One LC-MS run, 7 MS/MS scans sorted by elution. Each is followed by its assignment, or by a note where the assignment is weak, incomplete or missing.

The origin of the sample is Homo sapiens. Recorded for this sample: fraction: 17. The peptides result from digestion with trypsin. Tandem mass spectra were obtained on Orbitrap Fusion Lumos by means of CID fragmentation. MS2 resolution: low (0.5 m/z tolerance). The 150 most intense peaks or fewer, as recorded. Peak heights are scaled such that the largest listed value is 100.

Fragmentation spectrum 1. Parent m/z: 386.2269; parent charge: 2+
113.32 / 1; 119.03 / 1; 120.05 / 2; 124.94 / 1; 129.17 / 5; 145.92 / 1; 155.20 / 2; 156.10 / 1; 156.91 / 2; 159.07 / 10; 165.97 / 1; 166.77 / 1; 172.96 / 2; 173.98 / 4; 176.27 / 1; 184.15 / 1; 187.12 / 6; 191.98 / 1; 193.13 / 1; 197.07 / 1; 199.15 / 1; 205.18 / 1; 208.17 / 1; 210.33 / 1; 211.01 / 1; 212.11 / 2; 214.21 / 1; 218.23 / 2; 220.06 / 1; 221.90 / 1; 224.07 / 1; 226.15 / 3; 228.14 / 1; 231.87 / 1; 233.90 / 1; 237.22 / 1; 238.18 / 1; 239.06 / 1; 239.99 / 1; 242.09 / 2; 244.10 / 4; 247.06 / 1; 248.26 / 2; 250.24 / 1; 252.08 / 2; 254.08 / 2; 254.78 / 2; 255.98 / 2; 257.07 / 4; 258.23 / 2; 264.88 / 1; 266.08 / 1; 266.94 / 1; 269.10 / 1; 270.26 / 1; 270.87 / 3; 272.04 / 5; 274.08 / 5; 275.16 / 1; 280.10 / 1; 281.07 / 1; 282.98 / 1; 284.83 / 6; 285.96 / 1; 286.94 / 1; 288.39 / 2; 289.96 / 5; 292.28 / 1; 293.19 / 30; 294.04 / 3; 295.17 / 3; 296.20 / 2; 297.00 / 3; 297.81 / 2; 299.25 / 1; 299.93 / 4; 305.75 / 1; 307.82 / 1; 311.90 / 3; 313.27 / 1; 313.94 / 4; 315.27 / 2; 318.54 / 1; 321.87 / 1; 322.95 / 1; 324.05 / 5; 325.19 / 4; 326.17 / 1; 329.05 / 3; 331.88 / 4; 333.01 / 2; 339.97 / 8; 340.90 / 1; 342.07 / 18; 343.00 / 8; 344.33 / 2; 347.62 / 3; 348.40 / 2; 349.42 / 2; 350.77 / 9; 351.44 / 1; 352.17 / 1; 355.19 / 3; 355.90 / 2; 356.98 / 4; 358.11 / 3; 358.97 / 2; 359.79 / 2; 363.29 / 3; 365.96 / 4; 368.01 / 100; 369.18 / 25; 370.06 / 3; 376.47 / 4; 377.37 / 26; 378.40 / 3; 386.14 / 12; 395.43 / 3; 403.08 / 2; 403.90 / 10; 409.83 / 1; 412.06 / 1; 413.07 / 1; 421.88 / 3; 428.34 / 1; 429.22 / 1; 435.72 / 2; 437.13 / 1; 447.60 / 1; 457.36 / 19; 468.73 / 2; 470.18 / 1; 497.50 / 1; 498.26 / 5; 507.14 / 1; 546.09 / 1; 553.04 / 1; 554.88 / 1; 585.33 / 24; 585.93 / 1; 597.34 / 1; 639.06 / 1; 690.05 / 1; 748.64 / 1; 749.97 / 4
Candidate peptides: no confident match

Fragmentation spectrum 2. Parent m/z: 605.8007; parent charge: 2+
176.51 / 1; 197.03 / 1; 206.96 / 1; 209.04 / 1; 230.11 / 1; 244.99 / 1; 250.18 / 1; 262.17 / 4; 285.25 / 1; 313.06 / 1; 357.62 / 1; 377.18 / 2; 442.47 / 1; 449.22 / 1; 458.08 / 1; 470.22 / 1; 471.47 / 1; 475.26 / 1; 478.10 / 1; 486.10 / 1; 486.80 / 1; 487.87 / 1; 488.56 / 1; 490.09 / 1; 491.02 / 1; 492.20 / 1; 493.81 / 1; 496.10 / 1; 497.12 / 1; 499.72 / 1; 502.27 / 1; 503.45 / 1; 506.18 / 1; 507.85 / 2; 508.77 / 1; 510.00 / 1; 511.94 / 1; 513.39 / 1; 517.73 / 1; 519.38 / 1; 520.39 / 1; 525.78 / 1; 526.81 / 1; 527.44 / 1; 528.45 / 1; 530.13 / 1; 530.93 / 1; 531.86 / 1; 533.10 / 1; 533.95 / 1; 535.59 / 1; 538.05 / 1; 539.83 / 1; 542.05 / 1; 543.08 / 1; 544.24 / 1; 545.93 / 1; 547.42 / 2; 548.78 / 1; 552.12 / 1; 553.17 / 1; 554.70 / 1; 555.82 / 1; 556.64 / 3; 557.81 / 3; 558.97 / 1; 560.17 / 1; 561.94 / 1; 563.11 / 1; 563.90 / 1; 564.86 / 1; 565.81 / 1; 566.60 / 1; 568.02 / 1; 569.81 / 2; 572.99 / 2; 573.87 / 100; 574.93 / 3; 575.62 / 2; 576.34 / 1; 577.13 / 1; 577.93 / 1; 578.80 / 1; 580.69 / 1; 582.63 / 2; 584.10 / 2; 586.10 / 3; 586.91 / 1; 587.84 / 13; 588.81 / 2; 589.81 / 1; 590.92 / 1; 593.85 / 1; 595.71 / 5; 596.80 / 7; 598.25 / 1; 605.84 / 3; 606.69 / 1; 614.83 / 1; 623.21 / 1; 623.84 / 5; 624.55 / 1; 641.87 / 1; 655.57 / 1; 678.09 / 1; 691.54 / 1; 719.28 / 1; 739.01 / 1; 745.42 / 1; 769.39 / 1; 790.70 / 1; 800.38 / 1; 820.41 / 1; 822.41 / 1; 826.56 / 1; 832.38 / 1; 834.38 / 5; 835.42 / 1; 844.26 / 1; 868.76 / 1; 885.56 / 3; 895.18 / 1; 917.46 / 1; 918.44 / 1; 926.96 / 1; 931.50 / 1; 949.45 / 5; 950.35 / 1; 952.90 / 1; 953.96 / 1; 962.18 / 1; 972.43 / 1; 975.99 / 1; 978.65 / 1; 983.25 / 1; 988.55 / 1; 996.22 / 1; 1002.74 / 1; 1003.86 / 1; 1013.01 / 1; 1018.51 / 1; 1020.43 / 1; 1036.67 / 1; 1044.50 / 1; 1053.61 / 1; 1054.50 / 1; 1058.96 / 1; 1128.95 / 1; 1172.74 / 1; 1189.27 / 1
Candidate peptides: not identified

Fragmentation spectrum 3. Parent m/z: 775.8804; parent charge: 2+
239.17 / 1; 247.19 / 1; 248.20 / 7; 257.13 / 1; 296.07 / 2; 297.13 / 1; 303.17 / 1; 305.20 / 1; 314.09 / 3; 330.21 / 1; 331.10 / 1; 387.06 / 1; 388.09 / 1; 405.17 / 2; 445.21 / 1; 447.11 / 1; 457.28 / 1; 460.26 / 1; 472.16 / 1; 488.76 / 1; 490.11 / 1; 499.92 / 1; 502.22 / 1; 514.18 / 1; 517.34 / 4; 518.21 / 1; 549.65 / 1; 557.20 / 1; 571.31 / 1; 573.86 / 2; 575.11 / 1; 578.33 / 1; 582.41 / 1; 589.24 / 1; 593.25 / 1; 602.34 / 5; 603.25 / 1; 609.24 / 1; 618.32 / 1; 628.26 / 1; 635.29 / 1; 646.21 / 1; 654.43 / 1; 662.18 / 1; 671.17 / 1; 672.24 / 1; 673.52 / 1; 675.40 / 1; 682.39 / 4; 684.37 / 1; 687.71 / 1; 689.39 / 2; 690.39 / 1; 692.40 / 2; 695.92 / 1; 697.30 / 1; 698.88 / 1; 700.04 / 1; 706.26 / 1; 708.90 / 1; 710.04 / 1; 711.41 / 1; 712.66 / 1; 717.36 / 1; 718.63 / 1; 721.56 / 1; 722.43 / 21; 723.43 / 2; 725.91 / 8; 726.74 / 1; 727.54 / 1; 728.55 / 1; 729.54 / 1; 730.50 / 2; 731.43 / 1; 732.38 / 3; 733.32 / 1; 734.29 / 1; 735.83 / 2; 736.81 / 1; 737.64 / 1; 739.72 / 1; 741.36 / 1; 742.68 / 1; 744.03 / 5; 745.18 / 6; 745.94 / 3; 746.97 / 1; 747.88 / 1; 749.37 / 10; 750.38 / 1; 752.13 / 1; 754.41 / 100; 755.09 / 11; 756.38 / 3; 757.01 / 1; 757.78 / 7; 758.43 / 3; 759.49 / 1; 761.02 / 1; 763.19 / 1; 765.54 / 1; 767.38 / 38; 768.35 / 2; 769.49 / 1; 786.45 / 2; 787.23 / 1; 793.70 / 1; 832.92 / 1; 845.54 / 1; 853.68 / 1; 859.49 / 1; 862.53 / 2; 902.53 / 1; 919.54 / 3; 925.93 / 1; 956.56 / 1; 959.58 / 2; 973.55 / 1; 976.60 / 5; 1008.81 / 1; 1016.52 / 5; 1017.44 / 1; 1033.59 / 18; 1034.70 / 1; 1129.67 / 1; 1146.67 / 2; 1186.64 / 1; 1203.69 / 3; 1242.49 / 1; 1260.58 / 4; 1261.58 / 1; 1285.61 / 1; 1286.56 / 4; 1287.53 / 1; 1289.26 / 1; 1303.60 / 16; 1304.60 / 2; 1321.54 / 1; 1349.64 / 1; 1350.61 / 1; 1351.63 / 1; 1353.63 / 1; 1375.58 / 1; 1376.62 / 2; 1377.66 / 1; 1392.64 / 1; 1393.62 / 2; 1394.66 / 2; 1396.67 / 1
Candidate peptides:
- (tmt)-SQGC(cam)SREASPSR	speculative, 35%
What each peak is: 517.34 is y5; 749.37 is b5; 732.38 is b5-NH3; 1016.52 is b7-H2O; 518.21 is y5 isotope; 733.32 is b5-NH3 isotope; 750.38 is b5 isotope; 1017.44 is b7-H2O isotope

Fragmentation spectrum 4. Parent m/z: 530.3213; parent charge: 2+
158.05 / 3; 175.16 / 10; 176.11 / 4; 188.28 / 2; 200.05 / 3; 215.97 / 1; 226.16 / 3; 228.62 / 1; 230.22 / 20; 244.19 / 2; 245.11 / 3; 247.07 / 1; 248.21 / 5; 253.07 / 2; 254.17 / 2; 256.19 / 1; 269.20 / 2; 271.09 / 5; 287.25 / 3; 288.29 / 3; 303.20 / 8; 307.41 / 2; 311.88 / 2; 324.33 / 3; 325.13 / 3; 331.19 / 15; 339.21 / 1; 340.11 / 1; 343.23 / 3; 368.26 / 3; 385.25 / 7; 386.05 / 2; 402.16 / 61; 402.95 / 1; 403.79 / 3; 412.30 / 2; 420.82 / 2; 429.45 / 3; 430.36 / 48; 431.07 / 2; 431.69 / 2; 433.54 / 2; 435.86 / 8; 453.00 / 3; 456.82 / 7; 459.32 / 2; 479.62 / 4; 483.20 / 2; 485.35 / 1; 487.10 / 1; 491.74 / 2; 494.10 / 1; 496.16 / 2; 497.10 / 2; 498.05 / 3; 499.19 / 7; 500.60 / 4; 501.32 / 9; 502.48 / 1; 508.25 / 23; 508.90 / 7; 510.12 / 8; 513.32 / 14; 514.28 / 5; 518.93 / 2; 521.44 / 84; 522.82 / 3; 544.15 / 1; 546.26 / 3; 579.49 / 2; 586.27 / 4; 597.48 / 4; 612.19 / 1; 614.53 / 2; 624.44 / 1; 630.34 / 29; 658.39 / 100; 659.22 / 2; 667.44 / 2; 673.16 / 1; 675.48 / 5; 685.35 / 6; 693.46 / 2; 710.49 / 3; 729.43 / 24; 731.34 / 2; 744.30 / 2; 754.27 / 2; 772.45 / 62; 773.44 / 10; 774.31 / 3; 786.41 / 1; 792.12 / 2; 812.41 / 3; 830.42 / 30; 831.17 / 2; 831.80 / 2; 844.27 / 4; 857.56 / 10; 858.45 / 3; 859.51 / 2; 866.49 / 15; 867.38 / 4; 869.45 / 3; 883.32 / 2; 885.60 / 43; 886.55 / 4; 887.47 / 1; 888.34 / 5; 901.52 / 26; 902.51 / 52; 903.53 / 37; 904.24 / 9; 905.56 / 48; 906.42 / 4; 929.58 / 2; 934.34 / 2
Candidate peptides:
- (tmt)-TVVENIR	tentative, 50%
What each peak is: 175.16 is y1; 288.29 is y2; 402.16 is y3; 630.34 is y5; 729.43 is y6; 331.19 is b1; 430.36 is b2; 658.39 is b4; 772.45 is b5; 885.60 is b6; 385.25 is y3-NH3; 513.32 is y4-H2O; 412.30 is b2-H2O; 303.20 is a1; 501.32 is a3; 857.56 is a6; 521.44 is prec-H2O++; 386.05 is y3-NH3 isotope; 659.22 is b4 isotope; 773.44 is b5 isotope; 886.55 is b6 isotope

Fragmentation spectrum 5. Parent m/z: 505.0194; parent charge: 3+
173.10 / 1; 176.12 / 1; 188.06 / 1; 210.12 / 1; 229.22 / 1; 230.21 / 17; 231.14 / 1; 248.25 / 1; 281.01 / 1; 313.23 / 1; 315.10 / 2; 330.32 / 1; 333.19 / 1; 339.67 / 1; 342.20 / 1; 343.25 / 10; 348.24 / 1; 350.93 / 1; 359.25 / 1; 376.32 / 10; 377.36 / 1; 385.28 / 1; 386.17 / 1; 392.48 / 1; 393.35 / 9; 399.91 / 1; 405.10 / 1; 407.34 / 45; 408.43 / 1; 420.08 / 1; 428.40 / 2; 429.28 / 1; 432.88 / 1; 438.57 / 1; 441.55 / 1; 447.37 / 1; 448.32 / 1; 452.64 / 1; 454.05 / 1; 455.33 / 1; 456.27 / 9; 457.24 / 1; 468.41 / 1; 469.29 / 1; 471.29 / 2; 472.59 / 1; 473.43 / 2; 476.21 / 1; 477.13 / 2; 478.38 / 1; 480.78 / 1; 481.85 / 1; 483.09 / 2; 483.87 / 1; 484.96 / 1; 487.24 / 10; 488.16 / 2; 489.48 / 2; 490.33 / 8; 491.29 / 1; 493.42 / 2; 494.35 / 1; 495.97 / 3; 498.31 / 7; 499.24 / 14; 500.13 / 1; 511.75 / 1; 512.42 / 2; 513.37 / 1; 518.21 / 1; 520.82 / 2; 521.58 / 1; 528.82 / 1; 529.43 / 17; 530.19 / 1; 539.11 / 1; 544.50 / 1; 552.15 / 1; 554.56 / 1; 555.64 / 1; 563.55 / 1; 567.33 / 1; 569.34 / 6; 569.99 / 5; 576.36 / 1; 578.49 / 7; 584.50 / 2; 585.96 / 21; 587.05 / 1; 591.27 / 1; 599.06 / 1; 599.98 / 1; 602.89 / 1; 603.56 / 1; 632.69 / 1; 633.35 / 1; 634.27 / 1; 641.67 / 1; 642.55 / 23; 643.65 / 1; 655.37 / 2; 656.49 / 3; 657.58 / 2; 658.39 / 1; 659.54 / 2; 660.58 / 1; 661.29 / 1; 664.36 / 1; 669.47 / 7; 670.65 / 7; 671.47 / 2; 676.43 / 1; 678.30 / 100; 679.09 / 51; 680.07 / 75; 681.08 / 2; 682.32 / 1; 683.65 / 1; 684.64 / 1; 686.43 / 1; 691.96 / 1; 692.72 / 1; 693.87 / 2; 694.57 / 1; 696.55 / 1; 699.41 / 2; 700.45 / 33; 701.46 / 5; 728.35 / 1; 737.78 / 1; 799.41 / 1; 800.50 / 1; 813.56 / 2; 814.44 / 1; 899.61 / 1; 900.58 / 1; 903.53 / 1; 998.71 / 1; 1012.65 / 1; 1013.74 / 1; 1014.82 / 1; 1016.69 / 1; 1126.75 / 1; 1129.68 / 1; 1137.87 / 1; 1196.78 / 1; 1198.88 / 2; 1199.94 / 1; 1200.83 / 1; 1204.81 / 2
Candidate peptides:
- (tmt)-LK(tmt)PLLNK(tmt)	fair, 65%
What each peak is: 376.32 is y1; 490.33 is y2; 813.56 is y5; 407.34 is y5++; 585.96 is y6++; 343.25 is b1; 700.45 is b2; 456.27 is b4++; 569.34 is b6++; 473.43 is y2-NH3; 499.24 is prec-H2O+++; 377.36 is y1 isotope; 491.29 is y2 isotope; 701.46 is b2 isotope; 814.44 is y5 isotope

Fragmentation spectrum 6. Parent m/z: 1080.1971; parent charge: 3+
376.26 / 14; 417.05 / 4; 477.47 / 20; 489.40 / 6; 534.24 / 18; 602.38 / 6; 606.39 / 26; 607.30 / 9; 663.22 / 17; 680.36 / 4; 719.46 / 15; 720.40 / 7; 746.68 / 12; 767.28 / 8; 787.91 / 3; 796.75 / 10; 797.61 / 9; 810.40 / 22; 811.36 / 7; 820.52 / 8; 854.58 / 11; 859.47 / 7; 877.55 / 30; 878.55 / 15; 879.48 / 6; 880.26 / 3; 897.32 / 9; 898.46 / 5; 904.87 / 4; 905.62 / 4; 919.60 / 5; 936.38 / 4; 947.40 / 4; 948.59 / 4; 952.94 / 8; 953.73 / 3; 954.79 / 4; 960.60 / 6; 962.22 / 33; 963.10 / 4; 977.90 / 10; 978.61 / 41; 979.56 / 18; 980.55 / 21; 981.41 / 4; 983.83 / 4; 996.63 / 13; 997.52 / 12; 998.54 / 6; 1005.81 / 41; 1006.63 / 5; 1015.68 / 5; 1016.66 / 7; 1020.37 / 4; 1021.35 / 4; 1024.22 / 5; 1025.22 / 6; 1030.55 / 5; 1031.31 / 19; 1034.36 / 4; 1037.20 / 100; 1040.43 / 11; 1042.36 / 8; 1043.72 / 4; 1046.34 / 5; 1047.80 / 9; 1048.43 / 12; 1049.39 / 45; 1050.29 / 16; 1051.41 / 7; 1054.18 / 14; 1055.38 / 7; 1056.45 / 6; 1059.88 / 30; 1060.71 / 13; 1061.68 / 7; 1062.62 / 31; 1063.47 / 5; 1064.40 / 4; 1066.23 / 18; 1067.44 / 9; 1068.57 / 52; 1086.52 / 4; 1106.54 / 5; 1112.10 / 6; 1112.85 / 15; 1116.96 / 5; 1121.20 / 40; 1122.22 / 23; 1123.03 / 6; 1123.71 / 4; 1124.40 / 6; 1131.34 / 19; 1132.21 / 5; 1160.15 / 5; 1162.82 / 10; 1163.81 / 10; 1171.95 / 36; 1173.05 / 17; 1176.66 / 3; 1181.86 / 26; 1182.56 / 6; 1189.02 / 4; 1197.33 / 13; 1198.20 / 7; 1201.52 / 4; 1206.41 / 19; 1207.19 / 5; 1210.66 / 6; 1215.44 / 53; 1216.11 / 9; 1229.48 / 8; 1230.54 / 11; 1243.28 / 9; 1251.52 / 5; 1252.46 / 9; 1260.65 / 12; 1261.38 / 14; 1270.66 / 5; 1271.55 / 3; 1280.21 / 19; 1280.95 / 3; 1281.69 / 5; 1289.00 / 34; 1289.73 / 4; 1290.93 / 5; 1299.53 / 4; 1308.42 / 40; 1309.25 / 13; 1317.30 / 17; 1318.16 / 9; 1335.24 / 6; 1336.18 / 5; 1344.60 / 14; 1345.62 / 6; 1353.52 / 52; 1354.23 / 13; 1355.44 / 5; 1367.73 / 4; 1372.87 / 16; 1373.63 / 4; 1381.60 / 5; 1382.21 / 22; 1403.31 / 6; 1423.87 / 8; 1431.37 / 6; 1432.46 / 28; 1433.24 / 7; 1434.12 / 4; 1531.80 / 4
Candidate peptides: none found

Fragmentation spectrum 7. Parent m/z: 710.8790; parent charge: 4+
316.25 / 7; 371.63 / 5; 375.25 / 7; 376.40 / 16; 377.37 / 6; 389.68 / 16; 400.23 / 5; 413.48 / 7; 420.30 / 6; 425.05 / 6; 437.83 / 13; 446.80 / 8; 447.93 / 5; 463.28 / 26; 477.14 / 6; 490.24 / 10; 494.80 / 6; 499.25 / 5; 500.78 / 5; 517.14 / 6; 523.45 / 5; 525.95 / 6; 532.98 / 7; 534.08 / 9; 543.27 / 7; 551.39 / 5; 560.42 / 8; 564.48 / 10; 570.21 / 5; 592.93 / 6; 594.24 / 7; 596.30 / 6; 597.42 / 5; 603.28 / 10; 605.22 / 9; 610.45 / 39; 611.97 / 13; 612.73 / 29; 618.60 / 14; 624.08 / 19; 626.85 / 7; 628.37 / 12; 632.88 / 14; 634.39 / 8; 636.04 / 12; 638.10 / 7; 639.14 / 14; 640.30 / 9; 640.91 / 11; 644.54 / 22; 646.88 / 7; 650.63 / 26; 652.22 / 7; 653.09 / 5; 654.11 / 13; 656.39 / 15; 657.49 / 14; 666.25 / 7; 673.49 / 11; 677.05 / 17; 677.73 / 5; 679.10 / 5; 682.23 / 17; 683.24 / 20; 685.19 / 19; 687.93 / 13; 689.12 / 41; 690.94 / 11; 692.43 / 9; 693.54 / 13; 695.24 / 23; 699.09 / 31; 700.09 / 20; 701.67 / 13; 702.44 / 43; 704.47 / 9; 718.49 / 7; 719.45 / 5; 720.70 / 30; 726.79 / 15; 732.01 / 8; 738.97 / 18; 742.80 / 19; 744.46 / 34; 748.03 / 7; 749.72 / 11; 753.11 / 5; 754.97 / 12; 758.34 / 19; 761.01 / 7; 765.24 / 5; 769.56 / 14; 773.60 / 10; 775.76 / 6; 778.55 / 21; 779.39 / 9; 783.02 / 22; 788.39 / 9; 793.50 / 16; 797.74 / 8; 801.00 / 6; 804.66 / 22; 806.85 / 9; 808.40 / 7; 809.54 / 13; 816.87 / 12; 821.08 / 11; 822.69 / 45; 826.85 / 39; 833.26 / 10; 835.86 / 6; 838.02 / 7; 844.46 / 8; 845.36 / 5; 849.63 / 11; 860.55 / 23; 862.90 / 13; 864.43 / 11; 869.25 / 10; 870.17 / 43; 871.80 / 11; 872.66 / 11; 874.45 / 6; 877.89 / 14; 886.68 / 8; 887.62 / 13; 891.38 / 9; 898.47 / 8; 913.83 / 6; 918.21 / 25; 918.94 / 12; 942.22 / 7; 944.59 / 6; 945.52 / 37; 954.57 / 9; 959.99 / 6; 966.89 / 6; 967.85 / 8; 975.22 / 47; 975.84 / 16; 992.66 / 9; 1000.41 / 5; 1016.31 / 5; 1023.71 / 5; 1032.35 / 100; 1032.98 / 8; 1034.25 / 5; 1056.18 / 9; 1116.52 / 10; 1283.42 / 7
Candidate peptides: none found